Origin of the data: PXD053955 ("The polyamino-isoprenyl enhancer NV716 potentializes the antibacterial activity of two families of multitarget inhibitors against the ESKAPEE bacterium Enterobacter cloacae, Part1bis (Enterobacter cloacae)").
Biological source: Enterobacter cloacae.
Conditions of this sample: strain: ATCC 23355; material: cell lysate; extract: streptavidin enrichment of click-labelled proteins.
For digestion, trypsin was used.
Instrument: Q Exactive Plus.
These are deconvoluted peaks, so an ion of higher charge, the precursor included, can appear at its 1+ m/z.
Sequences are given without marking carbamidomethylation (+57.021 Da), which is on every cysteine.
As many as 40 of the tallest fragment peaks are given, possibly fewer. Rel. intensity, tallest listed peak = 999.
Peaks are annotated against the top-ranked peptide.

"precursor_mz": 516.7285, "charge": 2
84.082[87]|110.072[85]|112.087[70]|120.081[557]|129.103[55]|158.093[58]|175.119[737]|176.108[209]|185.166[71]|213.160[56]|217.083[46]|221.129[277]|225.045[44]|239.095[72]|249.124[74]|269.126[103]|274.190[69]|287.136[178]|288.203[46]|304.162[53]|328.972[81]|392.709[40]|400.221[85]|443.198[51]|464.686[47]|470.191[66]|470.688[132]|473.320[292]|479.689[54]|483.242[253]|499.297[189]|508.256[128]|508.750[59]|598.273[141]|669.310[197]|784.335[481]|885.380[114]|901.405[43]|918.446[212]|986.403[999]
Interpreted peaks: {"175.119": "y1", "483.242": "y4", "598.273": "y5", "669.310": "y6", "784.335": "y7", "885.380": "y8", "443.198": "y8^2", "249.124": "b2", "158.093": "y1-NH3", "221.129": "a2", "217.083": "internal TD", "110.072": "imm(H)", "112.087": "imm(R-NH3)", "120.081": "imm(F)"}
Candidates, best first: {"FTDADGNHR": 0.99}
Monoisotopic mass: 1031.4421 Da
Intensity explained: 48%
Bond coverage: 6 of 8
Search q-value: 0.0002
Protein match: Aminomethyltransferase (gcvT, A0ABD0C0W8)
Order not shown by the fragments: G6-H8